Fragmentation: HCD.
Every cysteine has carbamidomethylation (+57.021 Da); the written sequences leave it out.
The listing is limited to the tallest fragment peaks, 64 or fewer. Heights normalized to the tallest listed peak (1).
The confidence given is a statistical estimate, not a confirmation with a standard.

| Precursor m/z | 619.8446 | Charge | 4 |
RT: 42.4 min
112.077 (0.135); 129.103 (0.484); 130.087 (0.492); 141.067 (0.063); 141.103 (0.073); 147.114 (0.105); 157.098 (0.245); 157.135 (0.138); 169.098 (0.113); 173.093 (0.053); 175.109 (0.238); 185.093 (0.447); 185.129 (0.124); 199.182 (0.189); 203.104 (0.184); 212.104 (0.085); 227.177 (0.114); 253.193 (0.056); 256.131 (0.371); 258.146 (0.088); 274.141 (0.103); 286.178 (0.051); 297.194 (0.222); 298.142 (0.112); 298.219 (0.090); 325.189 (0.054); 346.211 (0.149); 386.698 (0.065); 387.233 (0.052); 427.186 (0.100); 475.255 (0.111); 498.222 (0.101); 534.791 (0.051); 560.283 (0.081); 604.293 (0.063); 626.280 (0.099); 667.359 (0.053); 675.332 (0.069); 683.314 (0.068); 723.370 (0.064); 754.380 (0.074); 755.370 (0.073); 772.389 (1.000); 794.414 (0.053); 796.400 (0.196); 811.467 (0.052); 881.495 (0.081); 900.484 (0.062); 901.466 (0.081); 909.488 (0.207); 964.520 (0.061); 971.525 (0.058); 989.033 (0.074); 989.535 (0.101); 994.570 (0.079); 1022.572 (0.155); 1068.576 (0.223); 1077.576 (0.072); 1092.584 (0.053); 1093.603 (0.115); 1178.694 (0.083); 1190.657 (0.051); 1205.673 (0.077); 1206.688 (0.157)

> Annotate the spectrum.
y1-H2O at 129.103 | y1-NH3 at 130.087 | int. PA-CO at 141.103 | y1 at 147.114 | int. AL-CO at 157.135 | int. PA at 169.098 | int. TA at 173.093 | a2 at 175.109 | b2-H2O at 185.093 | int. AL at 185.129 | int. LI-CO at 199.182 | b2 at 203.104 | int. LI at 227.177 | b3-H2O at 256.131 | y2-NH3 at 258.146 | b3 at 274.141 | int. TAL at 286.178 | int. PAK at 297.194 | int. PAE at 298.142 | int. NLP at 325.189 | y3 at 346.211 | y7²⁺ at 386.698 | int. PAEE at 427.186 | y4 at 475.255 | int. PAEEA at 498.222 | y10²⁺ at 534.791 | y5 at 604.293 | int. PAEEAQ at 626.280 | y6 at 675.332 | y7-H2O at 754.380 | y7 at 772.389 | y8 at 900.484 | y9 at 971.525 | y18²⁺ at 989.033 | y18²⁺+i at 989.535 | y10 at 1068.576 | b21-H2O²⁺ at 1092.584 | b10-NH3 at 1093.603

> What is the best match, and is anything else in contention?
- TTALILEDRPANLPAKPAEEAQK, confident, 99%

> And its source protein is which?
TBC1 domain family member 14 (TBC1D14, Q9P2M4), residues 311 to 333.